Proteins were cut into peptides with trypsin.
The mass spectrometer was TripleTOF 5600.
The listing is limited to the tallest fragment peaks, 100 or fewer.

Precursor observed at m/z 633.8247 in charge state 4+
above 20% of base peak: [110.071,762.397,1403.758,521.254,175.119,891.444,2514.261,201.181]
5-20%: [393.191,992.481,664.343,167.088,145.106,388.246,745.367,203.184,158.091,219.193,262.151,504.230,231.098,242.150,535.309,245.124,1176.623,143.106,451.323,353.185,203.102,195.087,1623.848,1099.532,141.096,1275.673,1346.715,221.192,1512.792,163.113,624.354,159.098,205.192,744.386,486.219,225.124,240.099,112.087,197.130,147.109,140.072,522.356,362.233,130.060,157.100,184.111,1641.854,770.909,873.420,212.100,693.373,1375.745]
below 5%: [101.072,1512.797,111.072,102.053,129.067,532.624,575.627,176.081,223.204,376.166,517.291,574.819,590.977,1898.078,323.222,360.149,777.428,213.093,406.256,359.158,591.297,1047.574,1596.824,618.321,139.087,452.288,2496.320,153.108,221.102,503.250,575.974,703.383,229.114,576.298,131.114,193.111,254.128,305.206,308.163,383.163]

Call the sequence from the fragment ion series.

The uncharged mass of the precursor at m/z 633.8247 (4+) is 2531.270 Da.

Beginning at water plus a proton (19.018), read the y ions from the C-terminus:
y1 175.119: +156.101 = R
y2 262.151: +87.032 = S
y3 393.191: +131.040 = M
y4 521.254: +128.063 = Q
y6 762.397: +241.143 = a gap that fits L/I + Q (order open)
y7 891.444: +129.047 = E
y8 992.481: +101.037 = T
Going from the last y ion to the whole peptide (MH+): 1539.80 = a stretch that the mass alone does not identify

b series read N-terminus first; origin at a proton (1.007):
b1 406.256: +405.249 = T with the terminal +304.21
b2 535.309: +129.053 = E
b3 664.343: +129.034 = E
b4 777.428: +113.085 = L/I
b6 1047.574: +270.146 = a gap that fits N + R (order open)
b7 1176.623: +129.049 = E
b8 1275.673: +99.050 = V
b9 1346.715: +71.042 = A
b 1641.854: +295.139 = a stretch that the mass alone does not identify

Given the precursor mass, the b ion at 1346.715 and the y ion at 992.481 break bonds that are 194.09 apart: a gap that fits G + H, or P + P (order open)

These steps get as far as [+304.2054]-TEEL<gap 270.146>EVA<gap 194.09>TE<gap 241.143>QMSR, leaving the gaps open. L is written for L/I.

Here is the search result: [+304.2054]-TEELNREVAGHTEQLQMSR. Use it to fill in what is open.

270.146: NR, 270.144 by calculation
194.09: GH, 194.080 by calculation
241.143: QL, 241.143 by calculation
Total: 2531.271 Da calculated, 2531.270 Da from the precursor.

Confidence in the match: high, 99%
Peak assignments:
imm. Q: 101.072
imm. H: 110.071
imm. R-NH3: 112.087
int AG: 129.067
y1-NH3: 158.091
y1: 175.119
int GH: 195.087
int TE-CO: 203.102
int TE: 231.098
int QL: 242.150
y2-NH3: 245.124
y2: 262.151
int TEQ: 359.158
y3-NH3: 376.166
y3: 393.191
b1: 406.256
int EELN: 486.219
y4-NH3: 504.230
b2-H2O: 517.291
y4: 521.254
b2: 535.309
b13+++: 590.977
b3: 664.343
b10-H2O++: 693.373
y6-H2O: 744.386
y6-NH3: 745.367
y6: 762.397
b11++: 770.909
b4: 777.428
y7-H2O: 873.420
y7: 891.444
y8: 992.481
b6: 1047.574
b7: 1176.623
b8: 1275.673
b9: 1346.715
a10: 1375.745
b10: 1403.758
b12-H2O: 1623.848
b12: 1641.854